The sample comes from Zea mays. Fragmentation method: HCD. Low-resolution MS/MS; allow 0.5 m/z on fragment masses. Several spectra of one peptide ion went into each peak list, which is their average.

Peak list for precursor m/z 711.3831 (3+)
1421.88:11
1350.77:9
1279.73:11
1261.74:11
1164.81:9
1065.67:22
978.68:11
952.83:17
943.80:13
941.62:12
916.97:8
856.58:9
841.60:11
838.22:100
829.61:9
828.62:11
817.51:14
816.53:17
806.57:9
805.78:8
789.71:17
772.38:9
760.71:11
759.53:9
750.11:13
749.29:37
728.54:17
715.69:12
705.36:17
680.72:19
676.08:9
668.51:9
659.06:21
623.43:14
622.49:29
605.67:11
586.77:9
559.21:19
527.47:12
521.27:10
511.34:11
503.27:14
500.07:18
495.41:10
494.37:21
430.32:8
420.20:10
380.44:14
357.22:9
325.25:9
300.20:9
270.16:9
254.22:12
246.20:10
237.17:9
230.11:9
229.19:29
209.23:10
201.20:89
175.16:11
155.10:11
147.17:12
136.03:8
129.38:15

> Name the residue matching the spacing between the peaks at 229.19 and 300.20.
Peak-to-peak difference 71.01; matches alanine (A), residue mass 71.04.

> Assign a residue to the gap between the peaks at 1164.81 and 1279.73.
Gap of 114.92 observed, consistent with residue mass 115.03 for aspartate (D).

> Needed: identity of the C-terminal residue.
Lysine (K)

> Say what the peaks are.
147.17 y1 +K | 246.20 y2 +V | 430.32 y4 +AL | 527.47 y5 +P | 728.54 y7 +NS | 841.60 y8 +I | 978.68 y9 +H | 1065.67 y10 +S | 1164.81 y11 +V | 1279.73 y12 +D | 1350.77 y13 +A | 676.08 y13(2+) | 1421.88 y14 +A | 789.71 y16(2+) +GV | 838.22 y17(2+) +P | 559.21 y17(3+) | 916.97 y19(2+) +GT | 952.83 y20(2+) +A | 229.19 b2 +DI | 300.20 b3 +A | 357.22 b4 +G | 201.20 a2

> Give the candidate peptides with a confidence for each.
DIAGTPGVAADVSHINSPALVK (prob. 0.99)

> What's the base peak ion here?
The m/z 838.22 peak is y17(2+), meaning the last 17 residues (PGVAADVSHINSPALVK), charge 2+.

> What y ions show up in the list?
y1, y2, y4, y5, y7, y8, y9, y10, y11, y12, y13, y14, y16, y17, y19 and y20.

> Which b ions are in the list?
b2, b3 and b4.

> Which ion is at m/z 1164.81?
m/z 1164.81, ion y11, the last 11 residues (VSHINSPALVK), charge 1+.